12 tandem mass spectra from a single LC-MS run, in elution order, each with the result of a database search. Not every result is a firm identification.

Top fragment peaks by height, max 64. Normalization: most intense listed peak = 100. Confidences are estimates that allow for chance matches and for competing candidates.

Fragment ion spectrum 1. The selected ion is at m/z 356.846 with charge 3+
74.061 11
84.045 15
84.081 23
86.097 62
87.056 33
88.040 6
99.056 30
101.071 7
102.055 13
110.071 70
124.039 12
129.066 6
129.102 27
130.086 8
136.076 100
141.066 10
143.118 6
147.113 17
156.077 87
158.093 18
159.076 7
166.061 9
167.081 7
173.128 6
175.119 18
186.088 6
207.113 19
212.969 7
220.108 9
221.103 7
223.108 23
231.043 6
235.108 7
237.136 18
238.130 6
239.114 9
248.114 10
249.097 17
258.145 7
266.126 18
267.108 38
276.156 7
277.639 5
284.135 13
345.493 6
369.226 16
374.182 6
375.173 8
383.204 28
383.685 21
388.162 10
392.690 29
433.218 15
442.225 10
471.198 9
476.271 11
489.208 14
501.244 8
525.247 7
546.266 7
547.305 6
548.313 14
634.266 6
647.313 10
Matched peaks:
| m/z | ion |
|---|---|
| 74.061 | imm(T) |
| 84.045 | imm(Q-NH3) |
| 87.056 | a1 |
| 101.071 | imm(Q) |
| 110.071 | imm(H) |
| 136.076 | imm(Y) |
| 156.077 | y1 |
| 158.093 | a2 |
| 186.088 | b2 |
| 221.103 | int HT-H2O |
| 237.136 | int VH |
| 239.114 | int HT |
| 266.126 | y2-H2O |
| 267.108 | y2-NH3 |
| 284.135 | y2 |
| 383.204 | y3 |
| 383.685 | y6-H2O++ |
| 392.690 | y6++ |
| 433.218 | y7-H2O++ |
| 442.225 | y7++ |
| 501.244 | int VHTY |
| 546.266 | y4 |
| 647.313 | y5 |
Candidates, best first:
- NAVHTYVQH (confidence 99%)
Calculated monoisotopic mass: 1067.5148 Da

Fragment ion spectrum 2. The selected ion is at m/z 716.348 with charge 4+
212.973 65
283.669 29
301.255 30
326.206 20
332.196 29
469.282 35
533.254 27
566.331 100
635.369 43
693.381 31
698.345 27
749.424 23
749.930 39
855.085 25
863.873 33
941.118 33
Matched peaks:
| m/z | ion |
|---|---|
| 283.669 | y5++ |
| 469.282 | y4 |
| 566.331 | y5 |
| 635.369 | y11++ |
| 749.424 | y13++ |
| 749.930 | y13++ M+1 |
| 855.085 | y22+++ |
Candidates, best first:
- APEPHVEEDDDELDGKLNYKPPPQK as its M+2 isotope (confidence 60%)
- another sequence or form (confidence 40%)

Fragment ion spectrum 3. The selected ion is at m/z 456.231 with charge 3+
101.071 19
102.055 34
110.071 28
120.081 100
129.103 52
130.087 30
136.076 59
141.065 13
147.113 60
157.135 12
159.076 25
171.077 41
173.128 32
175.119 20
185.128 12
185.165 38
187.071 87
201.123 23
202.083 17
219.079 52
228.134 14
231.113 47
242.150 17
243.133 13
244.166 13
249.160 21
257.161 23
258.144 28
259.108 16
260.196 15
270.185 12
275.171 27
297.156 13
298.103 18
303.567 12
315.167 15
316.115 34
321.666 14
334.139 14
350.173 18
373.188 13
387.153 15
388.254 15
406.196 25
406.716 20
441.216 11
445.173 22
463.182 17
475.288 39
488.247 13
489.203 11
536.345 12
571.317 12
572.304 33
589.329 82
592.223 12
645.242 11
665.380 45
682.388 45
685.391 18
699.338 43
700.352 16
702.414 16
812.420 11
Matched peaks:
| m/z | ion |
|---|---|
| 101.071 | imm(Q) |
| 102.055 | a1 |
| 120.081 | imm(F) |
| 129.103 | y1-H2O |
| 130.087 | y1-NH3 |
| 147.113 | y1 |
| 257.161 | y2-H2O |
| 258.144 | y2-NH3 |
| 259.108 | b2-H2O |
| 275.171 | y2 |
| 297.156 | int LNS-H2O |
| 298.103 | int GEE-H2O |
| 315.167 | int LNS |
| 316.115 | int GEE |
| 334.139 | b3 |
| 387.153 | int GEEA |
| 388.254 | y3 |
| 445.173 | b4-H2O |
| 463.182 | b4 |
| 475.288 | y4 |
| 571.317 | y5-H2O |
| 572.304 | y5-NH3 |
| 589.329 | y5 |
| 592.223 | b5 |
| 685.391 | y6-NH3 |
| 702.414 | y6 |
Candidates, best first:
- EFGEEALNSLQK as its M+2 isotope (confidence 99%)
Calculated monoisotopic mass: 1363.6620 Da

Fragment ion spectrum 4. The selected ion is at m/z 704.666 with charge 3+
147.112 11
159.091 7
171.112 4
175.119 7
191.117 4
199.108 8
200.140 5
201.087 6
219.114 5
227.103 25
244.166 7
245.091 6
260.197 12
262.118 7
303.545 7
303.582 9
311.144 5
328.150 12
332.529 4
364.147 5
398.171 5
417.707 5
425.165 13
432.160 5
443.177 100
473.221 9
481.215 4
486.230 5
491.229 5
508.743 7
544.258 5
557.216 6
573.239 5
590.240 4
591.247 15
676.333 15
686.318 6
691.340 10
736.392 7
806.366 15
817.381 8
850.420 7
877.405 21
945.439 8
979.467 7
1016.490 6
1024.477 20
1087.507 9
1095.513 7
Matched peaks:
| m/z | ion |
|---|---|
| 147.112 | y1 |
| 260.197 | y2 |
| 473.221 | b8++ |
| 508.743 | b9++ |
| 544.258 | b10++ |
| 691.340 | y6 |
| 806.366 | y7 |
| 817.381 | b7 |
| 877.405 | y8 |
| 945.439 | b8 |
| 1016.490 | b9 |
| 1024.477 | y9 |
| 1087.507 | b10 |
| 1095.513 | y10 |
Candidates, best first:
- DQHPPELQAAFADC(+71.04)AADIK as its M+1 isotope (confidence 99%)
Calculated monoisotopic mass: 2109.9790 Da

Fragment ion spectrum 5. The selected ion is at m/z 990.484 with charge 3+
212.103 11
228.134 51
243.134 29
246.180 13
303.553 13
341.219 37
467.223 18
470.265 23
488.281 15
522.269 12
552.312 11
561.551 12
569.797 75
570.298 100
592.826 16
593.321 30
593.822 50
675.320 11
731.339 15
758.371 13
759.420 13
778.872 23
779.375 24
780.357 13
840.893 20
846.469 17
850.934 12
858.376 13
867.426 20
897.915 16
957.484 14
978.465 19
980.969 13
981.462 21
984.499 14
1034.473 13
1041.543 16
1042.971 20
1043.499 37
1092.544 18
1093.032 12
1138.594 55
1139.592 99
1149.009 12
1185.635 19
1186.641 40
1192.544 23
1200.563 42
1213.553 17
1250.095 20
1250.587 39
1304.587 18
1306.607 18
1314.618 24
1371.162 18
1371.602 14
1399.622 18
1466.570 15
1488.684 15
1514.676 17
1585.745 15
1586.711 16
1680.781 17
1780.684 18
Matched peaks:
| m/z | ion |
|---|---|
| 228.134 | b2 |
| 246.180 | y2 |
| 341.219 | b3 |
| 470.265 | b4 |
| 488.281 | y4 |
| 552.312 | b5-NH3 |
| 840.893 | y15-H2O++ |
| 846.469 | y8 |
| 978.465 | y17++ |
| 1034.473 | y18-NH3++ |
| 1042.971 | y18++ |
| 1149.009 | b20++ |
| 1200.563 | y21++ |
| 1250.095 | y22++ |
| 1250.587 | y22++ M+1 |
| 1314.618 | y23++ |
| 1371.162 | y24++ |
| 1514.676 | y13 |
| 1585.745 | y14 |
| 1680.781 | y15-H2O |
Candidates, best first:
- NLLEVSEVEQELAC(+71.04)QNDHSSALQNVK as its M+1 isotope (confidence 90%)
Calculated monoisotopic mass: 2967.4244 Da

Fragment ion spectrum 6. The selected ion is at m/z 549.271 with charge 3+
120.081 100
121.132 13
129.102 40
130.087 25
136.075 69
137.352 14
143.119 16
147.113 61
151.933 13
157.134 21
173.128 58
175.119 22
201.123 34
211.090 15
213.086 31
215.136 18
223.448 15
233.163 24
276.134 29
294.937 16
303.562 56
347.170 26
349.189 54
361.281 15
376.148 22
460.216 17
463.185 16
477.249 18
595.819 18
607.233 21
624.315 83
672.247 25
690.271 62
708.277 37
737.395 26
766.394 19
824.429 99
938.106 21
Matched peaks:
| m/z | ion |
|---|---|
| 120.081 | imm(F) |
| 129.102 | y1-H2O |
| 130.087 | y1-NH3 |
| 136.075 | imm(Y) |
| 147.113 | y1 |
| 173.128 | int IS-CO |
| 201.123 | int IS |
| 213.086 | b2 |
| 215.136 | int TI |
| 276.134 | int FQ |
| 347.170 | int FQA |
| 349.189 | y3 |
| 376.148 | b3 |
| 460.216 | y4-NH3 |
| 463.185 | b4 |
| 477.249 | y4 |
| 607.233 | b6 |
| 624.315 | y5 |
| 690.271 | b7-H2O |
| 708.277 | b7 |
| 737.395 | y6 |
| 824.429 | y7 |
Candidates, best first:
- DPYSGSTISLFQAMK as its M+1 isotope (confidence 98%)
Calculated monoisotopic mass: 1643.7865 Da

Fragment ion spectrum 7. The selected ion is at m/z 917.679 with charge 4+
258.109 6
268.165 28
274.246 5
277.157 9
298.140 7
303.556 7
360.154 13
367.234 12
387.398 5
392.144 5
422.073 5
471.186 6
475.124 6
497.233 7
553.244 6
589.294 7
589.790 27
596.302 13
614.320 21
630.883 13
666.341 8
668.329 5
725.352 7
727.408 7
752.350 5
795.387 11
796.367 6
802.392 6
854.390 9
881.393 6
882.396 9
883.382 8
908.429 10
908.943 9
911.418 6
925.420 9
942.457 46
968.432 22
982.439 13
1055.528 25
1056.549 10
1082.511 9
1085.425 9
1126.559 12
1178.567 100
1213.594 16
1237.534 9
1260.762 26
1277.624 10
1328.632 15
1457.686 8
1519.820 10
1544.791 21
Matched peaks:
| m/z | ion |
|---|---|
| 258.109 | b2 |
| 268.165 | int PAV |
| 298.140 | int EPA |
| 367.234 | int PAVV |
| 497.233 | b5 |
| 589.294 | y5 |
| 589.790 | y10++ |
| 596.302 | b6 |
| 725.352 | b7 |
| 752.350 | y6 |
| 854.390 | b8 |
| 881.393 | y7 |
| 882.396 | y7 M+1 |
| 925.420 | b9 |
| 968.432 | y8 |
| 982.439 | b10 |
| 1178.567 | y10 |
| 1277.624 | y11 |
| 1544.791 | y14 |
Candidates, best first:
- QEPAAVEEAGPAEANEDDADIPAVVPLSEYDAVER as its M+1 isotope (confidence 80%)
- QEPAAVEEAGPAEAN(+0.98)EDDADIPAVVPLSEYDAVER (confidence 5%)

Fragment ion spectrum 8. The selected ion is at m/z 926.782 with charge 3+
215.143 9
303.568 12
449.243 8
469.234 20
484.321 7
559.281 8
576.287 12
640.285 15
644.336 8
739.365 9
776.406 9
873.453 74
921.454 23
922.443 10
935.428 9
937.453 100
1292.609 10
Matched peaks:
| m/z | ion |
|---|---|
| 449.243 | b4 |
| 469.234 | y8++ |
| 576.287 | y5-CH4SO |
| 640.285 | y5 |
| 644.336 | b6-H2O |
| 739.365 | y6 |
| 776.406 | y7-CH4SO |
| 937.453 | y8 |
Candidates, best first:
- TTFVNVIASGQFSEDMIPTVGFNM(+15.99)R as its M+1 isotope (confidence 60%)
- another sequence or form (confidence 40%)

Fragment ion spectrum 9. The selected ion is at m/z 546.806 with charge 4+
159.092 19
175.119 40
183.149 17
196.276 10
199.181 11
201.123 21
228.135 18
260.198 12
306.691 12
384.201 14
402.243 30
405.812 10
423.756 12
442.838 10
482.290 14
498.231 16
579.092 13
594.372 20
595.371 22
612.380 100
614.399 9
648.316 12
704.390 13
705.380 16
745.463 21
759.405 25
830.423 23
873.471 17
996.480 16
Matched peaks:
| m/z | ion |
|---|---|
| 175.119 | y1 |
| 201.123 | int SL |
| 306.691 | y5++ |
| 384.201 | b3 |
| 402.243 | y3 |
| 612.380 | y5 |
| 704.390 | y13-NH3++ |
| 759.405 | y6 |
| 830.423 | b7 |
| 996.480 | b9-H2O |
Candidates, best first:
- FVHFIDAPSLALIM(+15.99)PIVQR as its M+1 isotope (confidence 90%)
Calculated monoisotopic mass: 2182.1973 Da

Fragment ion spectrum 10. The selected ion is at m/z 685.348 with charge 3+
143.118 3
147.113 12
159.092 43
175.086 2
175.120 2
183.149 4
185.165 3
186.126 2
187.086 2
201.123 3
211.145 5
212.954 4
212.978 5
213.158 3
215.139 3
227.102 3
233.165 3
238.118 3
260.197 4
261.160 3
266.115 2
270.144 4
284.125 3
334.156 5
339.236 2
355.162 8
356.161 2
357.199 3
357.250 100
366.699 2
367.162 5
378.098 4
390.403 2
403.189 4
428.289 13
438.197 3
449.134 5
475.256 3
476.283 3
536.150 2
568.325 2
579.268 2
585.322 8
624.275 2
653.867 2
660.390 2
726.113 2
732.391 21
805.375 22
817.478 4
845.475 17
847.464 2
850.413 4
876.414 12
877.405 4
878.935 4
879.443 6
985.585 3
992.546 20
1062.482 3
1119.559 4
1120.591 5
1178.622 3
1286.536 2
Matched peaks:
| m/z | ion |
|---|---|
| 147.113 | y1 |
| 159.092 | imm(W) |
| 183.149 | int PL-CO |
| 185.165 | int LV-CO |
| 187.086 | b3++ |
| 211.145 | int PL |
| 213.158 | int LV |
| 227.102 | int PE |
| 233.165 | int FI-CO |
| 260.197 | y2 |
| 261.160 | int FI |
| 334.156 | int FW |
| 339.236 | y3-H2O |
| 355.162 | b3-H2O |
| 357.250 | y3 |
| 366.699 | b6++ |
| 378.098 | int PEC(+47.98) |
| 403.189 | y7++ |
| 428.289 | y4 |
| 449.134 | int APEC(+47.98) |
| 475.256 | int DLVF |
| 585.322 | b5 |
| 732.391 | b6 |
| 805.375 | y7 |
| 817.478 | a7 |
| 845.475 | b7 |
| 876.414 | y8 |
| 992.546 | b8 |
| 1062.482 | y9 |
| 1178.622 | b9 |
Candidates, best first:
- KEDLVFIFWAPEC(+47.98)APLK (confidence 90%)
Calculated monoisotopic mass: 2053.0231 Da

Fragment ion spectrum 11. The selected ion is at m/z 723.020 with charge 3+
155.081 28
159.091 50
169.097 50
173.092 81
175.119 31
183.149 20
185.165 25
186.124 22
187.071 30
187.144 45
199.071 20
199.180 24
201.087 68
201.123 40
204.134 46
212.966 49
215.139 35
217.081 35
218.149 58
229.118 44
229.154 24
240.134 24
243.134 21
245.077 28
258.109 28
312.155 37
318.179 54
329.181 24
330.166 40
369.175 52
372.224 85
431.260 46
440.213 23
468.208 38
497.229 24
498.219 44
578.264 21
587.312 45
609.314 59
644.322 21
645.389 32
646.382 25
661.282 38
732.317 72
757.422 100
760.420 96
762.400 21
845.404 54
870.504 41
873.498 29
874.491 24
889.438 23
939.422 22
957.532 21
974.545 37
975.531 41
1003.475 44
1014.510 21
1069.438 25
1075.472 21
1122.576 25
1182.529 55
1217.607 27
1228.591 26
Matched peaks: no assignments
Candidates, best first: no reliable match

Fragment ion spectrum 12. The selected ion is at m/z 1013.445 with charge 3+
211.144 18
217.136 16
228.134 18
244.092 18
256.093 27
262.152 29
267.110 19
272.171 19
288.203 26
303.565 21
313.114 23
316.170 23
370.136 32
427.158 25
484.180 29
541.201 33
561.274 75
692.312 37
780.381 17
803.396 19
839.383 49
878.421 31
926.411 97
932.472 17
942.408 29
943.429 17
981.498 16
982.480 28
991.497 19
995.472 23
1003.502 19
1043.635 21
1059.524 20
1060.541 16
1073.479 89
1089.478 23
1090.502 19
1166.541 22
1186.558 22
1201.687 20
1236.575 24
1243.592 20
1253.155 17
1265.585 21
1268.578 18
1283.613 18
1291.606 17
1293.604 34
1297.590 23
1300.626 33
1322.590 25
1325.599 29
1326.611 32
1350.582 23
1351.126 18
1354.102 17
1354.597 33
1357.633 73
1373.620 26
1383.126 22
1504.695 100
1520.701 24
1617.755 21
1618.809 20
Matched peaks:
| m/z | ion |
|---|---|
| 228.134 | int GGL |
| 256.093 | b3-H2O |
| 262.152 | y2 |
| 313.114 | b4-H2O |
| 370.136 | b5-H2O |
| 427.158 | b6-H2O |
| 484.180 | b7-H2O |
| 541.201 | b8-H2O |
| 561.274 | y5 |
| 692.312 | y6 |
| 839.383 | y7 |
| 926.411 | y8 |
| 1073.479 | y9 |
| 1166.541 | y21++ |
| 1186.558 | y10 |
| 1236.575 | y23-CH4SO++ |
| 1243.592 | y11 |
| 1268.578 | y23++ |
| 1300.626 | y12 |
| 1325.599 | y25++ |
| 1354.102 | y26++ |
| 1354.597 | y26++ M+1 |
| 1357.633 | y13 |
| 1373.620 | y27-H2O++ |
| 1504.695 | y14 |
| 1617.755 | y15 |
Candidates, best first:
- EGSGGGGGM(+15.99)DDIFSHIFGGGLFSFMGNQSR as its M+1 isotope (confidence 95%)
Calculated monoisotopic mass: 3036.3131 Da

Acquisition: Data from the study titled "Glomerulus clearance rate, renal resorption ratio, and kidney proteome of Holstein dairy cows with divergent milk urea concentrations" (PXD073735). The sample under study is from Bos taurus. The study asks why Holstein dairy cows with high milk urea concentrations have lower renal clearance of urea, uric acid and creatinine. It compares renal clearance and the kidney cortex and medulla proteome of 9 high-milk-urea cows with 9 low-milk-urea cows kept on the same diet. Protein cleavage by trypsin. These spectra were measured on Q Exactive HF.